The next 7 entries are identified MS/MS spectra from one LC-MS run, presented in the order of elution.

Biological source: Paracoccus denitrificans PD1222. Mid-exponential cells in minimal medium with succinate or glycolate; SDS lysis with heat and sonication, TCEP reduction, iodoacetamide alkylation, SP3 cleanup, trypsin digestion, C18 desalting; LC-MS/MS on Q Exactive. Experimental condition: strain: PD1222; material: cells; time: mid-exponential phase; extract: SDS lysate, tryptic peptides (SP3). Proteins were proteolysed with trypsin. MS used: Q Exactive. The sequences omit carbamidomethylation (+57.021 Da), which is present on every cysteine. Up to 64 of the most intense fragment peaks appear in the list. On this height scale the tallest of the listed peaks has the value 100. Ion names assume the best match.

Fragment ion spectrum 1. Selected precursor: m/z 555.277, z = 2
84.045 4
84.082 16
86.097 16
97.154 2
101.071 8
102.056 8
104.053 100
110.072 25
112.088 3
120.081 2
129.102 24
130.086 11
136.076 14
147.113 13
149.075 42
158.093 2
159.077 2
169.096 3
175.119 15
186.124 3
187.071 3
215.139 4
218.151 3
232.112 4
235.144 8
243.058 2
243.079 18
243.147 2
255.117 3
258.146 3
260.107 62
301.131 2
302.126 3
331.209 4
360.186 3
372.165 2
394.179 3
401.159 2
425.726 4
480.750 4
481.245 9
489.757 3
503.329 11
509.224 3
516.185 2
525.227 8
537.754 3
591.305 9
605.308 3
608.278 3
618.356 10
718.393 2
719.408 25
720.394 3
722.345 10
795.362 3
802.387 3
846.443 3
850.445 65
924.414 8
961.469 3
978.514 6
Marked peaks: 147.113: y1 +K | 503.329: y4 +TVR | 618.356: y5 +D | 719.408: y6 +T | 850.445: y7 +M | 425.726: y7^2 | 978.514: y8 +Q | 489.757: y8^2 | 260.107: b2 +MQ | 129.102: y1-18 | 130.086: y1-17 | 961.469: y8-17 | 480.750: y8-18^2 | 481.245: y8-17^2 | 243.079: b2-17 | 232.112: a2 | 84.045: Q-17 immonium | 84.082: K-17 immonium | 101.071: Q immonium | 104.053: M immonium | 112.088: R-17 immonium
Assignment: MQMTDTVRK [0.99]
Modifications: none; Taxon: Paracoccus denitrificans; Precursor neutral mass: 1108.539 Da

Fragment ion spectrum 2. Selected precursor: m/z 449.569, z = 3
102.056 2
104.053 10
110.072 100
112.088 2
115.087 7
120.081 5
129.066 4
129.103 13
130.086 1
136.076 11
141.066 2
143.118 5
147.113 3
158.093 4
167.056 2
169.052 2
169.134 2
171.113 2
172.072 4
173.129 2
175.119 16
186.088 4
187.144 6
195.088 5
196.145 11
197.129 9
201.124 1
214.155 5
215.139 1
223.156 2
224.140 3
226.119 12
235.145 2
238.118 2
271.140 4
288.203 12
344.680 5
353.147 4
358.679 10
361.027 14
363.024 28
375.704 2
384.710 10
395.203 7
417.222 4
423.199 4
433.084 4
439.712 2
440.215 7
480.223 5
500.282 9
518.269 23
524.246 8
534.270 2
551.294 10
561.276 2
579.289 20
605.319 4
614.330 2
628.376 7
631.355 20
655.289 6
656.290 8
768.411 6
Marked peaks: 175.119: y1 +R | 417.222: y4 +NGA | 518.269: y5 +T | 631.355: y6 +L | 768.411: y7 +H | 384.710: y7^2 | 605.319: y12^2 | 195.088: b2 +HG | 423.199: b4 +LD | 480.223: b5 +G | 579.289: b6 +V | 358.679: b7^2 +H | 158.093: y1-17 | 614.330: y6-17 | 375.704: y7-18^2 | 561.276: b6-18 | 395.203: a4 | 551.294: a6 | 129.066: internal-GA | 143.118: internal-GL-28 | 171.113: internal-GL | 172.072: internal-NG | 187.144: internal-LT-28 | 197.129: internal-LT-18 | 215.139: internal-LT | 110.072: H immonium | 112.088: R-17 immonium
Assignment: HGLDGVHLTNGAR [0.99]
Modifications: none; Taxon: Paracoccus denitrificans; Precursor neutral mass: 1345.685 Da

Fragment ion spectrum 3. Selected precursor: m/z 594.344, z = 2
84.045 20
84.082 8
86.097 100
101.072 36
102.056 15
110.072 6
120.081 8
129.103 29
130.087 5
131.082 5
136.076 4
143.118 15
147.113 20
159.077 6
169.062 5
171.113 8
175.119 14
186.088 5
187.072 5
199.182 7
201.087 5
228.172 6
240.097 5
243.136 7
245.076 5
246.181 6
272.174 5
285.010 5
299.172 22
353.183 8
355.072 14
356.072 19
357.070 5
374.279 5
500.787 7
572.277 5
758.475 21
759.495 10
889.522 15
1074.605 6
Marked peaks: 147.113: y1 +K | 246.181: y2 +V | 374.279: y3 +K | 758.475: y7 | 889.522: y8 +M | 1074.605: y10 +GQ | 171.113: b2 +LG | 299.172: b3 +Q | 129.103: y1-18 | 130.087: y1-17 | 228.172: y2-18 | 500.787: y9-17^2 | 143.118: a2 | 159.077: internal-GE-28 | 169.062: internal-GE-18 | 186.088: internal-GQ | 187.072: internal-GE | 84.045: E-18 immonium | 84.082: K-17 immonium | 86.097: L/I immonium | 101.072: Q immonium | 102.056: E immonium
Assignment: LGQMGEVVKVK [0.99]
Modifications: none; Taxon: Paracoccus denitrificans; Precursor neutral mass: 1186.673 Da

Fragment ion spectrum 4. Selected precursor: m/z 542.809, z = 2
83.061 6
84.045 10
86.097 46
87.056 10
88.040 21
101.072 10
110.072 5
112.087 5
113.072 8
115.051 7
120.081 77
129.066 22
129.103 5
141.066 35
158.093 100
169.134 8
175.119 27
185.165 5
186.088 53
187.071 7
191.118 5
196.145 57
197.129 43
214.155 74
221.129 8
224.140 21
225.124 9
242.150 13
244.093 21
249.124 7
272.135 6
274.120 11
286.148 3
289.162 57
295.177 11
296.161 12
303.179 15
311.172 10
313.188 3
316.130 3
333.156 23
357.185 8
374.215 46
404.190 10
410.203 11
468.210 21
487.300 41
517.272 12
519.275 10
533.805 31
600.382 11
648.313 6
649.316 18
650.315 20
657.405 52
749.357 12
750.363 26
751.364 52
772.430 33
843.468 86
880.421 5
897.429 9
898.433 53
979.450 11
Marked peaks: 175.119: y1 +R | 303.179: y3 +GA | 374.215: y4 +A | 487.300: y5 +I | 600.382: y6 +L | 657.405: y7 +G | 772.430: y8 +D | 843.468: y9 +A | 242.150: b2 +QI | 313.188: b3 +A | 158.093: y1-17 | 286.148: y3-17 | 357.185: y4-17 | 224.140: b2-18 | 225.124: b2-17 | 295.177: b3-18 | 296.161: b3-17 | 410.203: b4-18 | 468.210: b5-17 | 101.072: a1 | 214.155: a2 | 533.805: prec-18^2 | 129.066: internal-AG | 187.071: internal-AD | 244.093: internal-ADG | 84.045: Q-17 immonium | 86.097: L/I immonium | 88.040: D immonium | 112.087: R-17 immonium
Assignment: QIADGLIAGAR [0.99]
Modifications: none; Taxon: Paracoccus denitrificans; Precursor neutral mass: 1083.603 Da

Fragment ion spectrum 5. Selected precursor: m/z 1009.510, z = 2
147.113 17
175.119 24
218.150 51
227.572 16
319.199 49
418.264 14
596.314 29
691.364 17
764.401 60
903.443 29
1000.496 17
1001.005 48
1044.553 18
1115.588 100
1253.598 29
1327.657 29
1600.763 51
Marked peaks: 147.113: y1 +K | 218.150: y2 +A | 319.199: y3 +T | 418.264: y4 +V | 691.364: y7 +GSE | 903.443: y9 +PD | 596.314: b5 | 1044.553: b9 | 1115.588: b10 +A | 1327.657: b12 +PD | 1600.763: b15 +GSE | 1001.005: prec-17^2
Assignment: RLNPDVTFTAPDGSEVTAK [0.90]
Modifications: none; Taxon: Paracoccus denitrificans; Precursor neutral mass: 2017.005 Da

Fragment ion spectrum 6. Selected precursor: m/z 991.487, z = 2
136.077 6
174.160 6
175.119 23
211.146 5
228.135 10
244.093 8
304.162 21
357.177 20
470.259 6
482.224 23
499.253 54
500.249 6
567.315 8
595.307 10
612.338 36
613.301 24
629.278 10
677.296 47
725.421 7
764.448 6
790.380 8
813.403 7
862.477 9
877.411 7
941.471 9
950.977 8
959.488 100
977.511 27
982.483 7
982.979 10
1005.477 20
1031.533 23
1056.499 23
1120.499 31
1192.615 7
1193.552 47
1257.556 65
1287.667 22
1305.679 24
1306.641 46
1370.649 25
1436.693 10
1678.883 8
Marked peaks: 175.119: y1 +R | 304.162: y2 +E | 677.296: y5 +PM(ox)E | 790.380: y6 +L | 877.411: y7 +S | 1005.477: y8 +Q | 1120.499: y9 +D | 1257.556: y10 +H | 629.278: y10^2 | 1370.649: y11 +I | 499.253: b5 | 612.338: b6 +I | 725.421: b7 +I | 862.477: b8 +H | 977.511: b9 +D | 1192.615: b11 +QS | 1305.679: b12 +L | 613.301: y5-64 | 941.471: y8-64 | 1056.499: y9-64 | 1193.552: y10-64 | 1306.641: y11-64 | 482.224: b5-17 | 595.307: b6-17 | 959.488: b9-18 | 1287.667: b12-18 | 982.483: prec-18^2 | 982.979: prec-17^2 | 211.146: internal-LP | 228.135: internal-LN | 244.093: internal-NE | 357.177: internal-LNE
Assignment: AALNEIIHDQSLPM(ox)EER [0.99]
Modifications: oxidation on M14; Taxon: Paracoccus denitrificans; Precursor neutral mass: 1980.959 Da

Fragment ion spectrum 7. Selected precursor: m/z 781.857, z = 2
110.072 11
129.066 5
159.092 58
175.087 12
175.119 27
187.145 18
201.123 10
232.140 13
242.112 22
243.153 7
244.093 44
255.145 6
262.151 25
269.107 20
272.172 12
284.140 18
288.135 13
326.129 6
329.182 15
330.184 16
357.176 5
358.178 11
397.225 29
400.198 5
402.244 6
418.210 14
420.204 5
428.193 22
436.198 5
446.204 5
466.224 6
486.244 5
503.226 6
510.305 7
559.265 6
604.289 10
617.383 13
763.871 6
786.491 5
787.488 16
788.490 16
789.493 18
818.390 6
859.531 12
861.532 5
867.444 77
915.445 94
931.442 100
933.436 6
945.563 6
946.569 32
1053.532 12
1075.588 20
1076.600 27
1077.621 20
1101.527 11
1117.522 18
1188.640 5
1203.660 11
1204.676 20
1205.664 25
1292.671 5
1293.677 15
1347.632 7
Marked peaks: 175.119: y1 +R | 232.140: y2 +G | 436.198: y4 +GM(ox) | 931.442: y9 | 466.224: y9^2 | 1117.522: y10 +W | 559.265: y10^2 | 446.204: b4 | 867.444: y9-64 | 242.112: b3-18 | 428.193: b4-18 | 418.210: a4 | 159.092: W immonium
Assignment: GTTWWPGQNVGM(ox)GR [0.85]; or GTTWWP(ox)GQNVGMGR [0.05]
Modifications: oxidation on M12; Taxon: Paracoccus denitrificans; Precursor neutral mass: 1561.699 Da